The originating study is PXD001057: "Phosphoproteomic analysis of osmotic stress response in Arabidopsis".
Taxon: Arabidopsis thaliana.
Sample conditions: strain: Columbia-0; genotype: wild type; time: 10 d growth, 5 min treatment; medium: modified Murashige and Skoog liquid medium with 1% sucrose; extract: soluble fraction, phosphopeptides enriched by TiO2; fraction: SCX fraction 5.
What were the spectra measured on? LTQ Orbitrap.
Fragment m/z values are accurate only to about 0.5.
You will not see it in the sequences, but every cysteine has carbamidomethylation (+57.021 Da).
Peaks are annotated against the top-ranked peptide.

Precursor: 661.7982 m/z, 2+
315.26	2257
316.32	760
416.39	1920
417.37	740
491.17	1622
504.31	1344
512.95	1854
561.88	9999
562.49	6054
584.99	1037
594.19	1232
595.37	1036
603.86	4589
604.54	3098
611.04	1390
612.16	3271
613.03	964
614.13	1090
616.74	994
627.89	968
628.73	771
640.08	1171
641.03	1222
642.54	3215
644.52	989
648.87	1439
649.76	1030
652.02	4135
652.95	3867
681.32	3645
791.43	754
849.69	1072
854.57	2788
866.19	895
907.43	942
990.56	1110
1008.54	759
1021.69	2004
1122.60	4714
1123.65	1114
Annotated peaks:
ion	m/z
y3 +PAK	315.26
y4 +T	416.39
y6 +PE	642.54
y8 +PD	854.57
y9 +S(+79.97)	1021.69
y10 +T	1122.60
y10++	561.88
b6	681.32
b8 +PE	907.43
b9 +T	1008.54
y10-H3PO4++	512.95
b9-H2O	990.56
y4 isotope	417.37
Peptide matches:
1) TVTS(+79.97)PDPETPAK: 0.90
2) TVT(+79.97)SPDPETPAK: 0.05
Modifications: phosphorylation on S4 | Calculated monoisotopic mass: 1321.5803 Da | Precursor mass error: +1.2 ppm | Explained intensity: 43% | Bonds covered: 6 of 11 | Order not fixed by the main ion series: T1-V2, P5-D6, P7-E8, P10-K12